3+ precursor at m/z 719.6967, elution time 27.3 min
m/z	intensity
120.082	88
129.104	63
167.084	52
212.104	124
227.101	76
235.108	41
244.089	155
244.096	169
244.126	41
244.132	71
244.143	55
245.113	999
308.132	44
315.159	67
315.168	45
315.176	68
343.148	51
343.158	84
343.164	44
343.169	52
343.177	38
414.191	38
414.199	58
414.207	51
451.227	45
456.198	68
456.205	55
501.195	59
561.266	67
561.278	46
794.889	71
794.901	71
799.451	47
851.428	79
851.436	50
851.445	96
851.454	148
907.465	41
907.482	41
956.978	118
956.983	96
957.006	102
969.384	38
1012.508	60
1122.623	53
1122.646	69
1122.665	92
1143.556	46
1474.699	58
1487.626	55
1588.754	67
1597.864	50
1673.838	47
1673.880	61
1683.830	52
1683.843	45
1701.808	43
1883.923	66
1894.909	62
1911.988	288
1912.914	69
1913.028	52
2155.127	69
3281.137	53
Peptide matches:
- AGDVAFVKHSTVFDNLPNPE - 90%
Modifications: none | Chemical formula: C97H145N25O31 | Calculated monoisotopic mass: 2156.0538 Da | Mass error: +6.7 ppm | Intensity explained: 41% | Species: Bos taurus | Residues whose order the peaks leave open: A1-D3, V7-S10, T11-N15, P17-N18, P19-E20
Peaks accounted for:
imm F	120.082
y2-H2O	227.101
b3	244.096
y2	245.113
a4	315.168
internal-DNL	343.158
b4	343.164
b5	414.199
y4	456.205
b6	561.266
b15^2	794.889
b16^2	851.436
b9-H2O	907.482
b18^2	956.983
b10	1012.508
b15	1588.754
b16-H2O	1683.843
b18-H2O	1894.909

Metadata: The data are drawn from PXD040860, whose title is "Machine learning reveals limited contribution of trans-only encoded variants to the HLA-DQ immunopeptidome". The sample was prepared from Homo sapiens. Protease: none. Source instrument: TripleTOF 5600.